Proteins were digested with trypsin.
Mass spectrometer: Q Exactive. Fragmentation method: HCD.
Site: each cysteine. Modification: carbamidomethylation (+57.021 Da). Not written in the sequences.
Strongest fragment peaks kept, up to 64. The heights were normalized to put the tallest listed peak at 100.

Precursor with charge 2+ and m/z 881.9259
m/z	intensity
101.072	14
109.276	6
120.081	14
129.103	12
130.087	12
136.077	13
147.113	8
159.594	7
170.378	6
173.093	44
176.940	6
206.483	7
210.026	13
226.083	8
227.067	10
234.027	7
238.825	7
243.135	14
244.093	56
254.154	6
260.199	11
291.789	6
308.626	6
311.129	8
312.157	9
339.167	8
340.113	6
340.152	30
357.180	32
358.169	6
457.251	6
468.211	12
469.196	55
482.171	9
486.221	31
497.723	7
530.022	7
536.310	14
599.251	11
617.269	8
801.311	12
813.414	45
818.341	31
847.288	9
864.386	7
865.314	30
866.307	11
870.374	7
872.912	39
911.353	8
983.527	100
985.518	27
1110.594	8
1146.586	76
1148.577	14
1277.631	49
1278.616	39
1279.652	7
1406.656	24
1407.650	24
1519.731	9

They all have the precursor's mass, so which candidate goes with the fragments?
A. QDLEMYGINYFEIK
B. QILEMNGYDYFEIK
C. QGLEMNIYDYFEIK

Answer: A (QDLEMYGINYFEIK).

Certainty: 99%
Annotated peaks: {"a1": 101.07, "imm. F": 120.08, "y1-H2O": 129.10, "y1-NH3": 130.09, "imm. Y": 136.08, "y1": 147.11, "b2-H2O": 226.08, "b2-NH3": 227.07, "int. LE": 243.14, "b2": 244.09, "y2": 260.20, "b3-H2O": 339.17, "b3-NH3": 340.15, "b3": 357.18, "b4-H2O": 468.21, "b4-NH3": 469.20, "b4": 486.22, "y4": 536.31, "b5-H2O": 599.25, "b5": 617.27, "y6": 813.41, "p-H2O 2+": 872.91, "y8": 983.53, "y9": 1146.59, "y10": 1277.63, "y11": 1406.66, "y11 iso1": 1407.65, "y12": 1519.73}